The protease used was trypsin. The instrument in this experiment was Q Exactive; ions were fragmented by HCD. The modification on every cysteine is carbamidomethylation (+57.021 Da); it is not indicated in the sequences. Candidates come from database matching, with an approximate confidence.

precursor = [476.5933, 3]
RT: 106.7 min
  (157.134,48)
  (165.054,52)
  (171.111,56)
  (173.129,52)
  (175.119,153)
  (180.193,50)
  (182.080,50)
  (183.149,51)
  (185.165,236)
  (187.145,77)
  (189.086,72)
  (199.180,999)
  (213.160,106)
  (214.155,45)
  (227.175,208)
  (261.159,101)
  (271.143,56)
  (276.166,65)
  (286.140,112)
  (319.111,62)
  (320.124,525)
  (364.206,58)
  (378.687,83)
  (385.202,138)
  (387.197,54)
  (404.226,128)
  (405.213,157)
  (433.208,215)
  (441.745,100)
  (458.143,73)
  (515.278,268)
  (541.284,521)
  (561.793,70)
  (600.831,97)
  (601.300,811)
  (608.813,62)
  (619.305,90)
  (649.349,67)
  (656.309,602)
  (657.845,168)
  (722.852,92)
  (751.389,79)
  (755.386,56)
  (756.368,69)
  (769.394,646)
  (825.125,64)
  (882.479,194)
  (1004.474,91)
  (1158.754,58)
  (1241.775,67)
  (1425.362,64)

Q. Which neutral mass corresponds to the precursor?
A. The m/z less the proton mass (1.00728), all multiplied by 3, is 1426.758 Da.

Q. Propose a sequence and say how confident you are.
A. IIGDFLLDHQTR
Confidence in the match: very high, 99%
Other possibilities: none

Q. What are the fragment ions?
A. 199.180 is a2 | 601.300 is y10(2+) | 769.394 is y6 | 656.309 is y5 | 320.124 is internal GDF | 541.284 is y4 | 515.278 is y8(2+) | 433.208 is internal IGDF | 227.175 is b2 | 882.479 is y7 | 657.845 is y11(2+) | 175.119 is y1 | 385.202 is y6(2+) | 404.226 is y3 | 286.140 is internal IGD | 261.159 is internal FL | 441.745 is y7(2+) | 751.389 is y6-H2O | 276.166 is y2 | 271.143 is y4(2+) | 171.111 is internal IG | 387.197 is y3-NH3

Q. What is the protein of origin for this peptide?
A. Insulinase family protein (ENJ61_03660, A0A7C5L958), residues 354 to 365.

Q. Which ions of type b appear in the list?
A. b2.

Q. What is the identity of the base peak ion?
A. It is a2 at m/z 199.180: the first 2 residues (II), charge 1+, minus CO.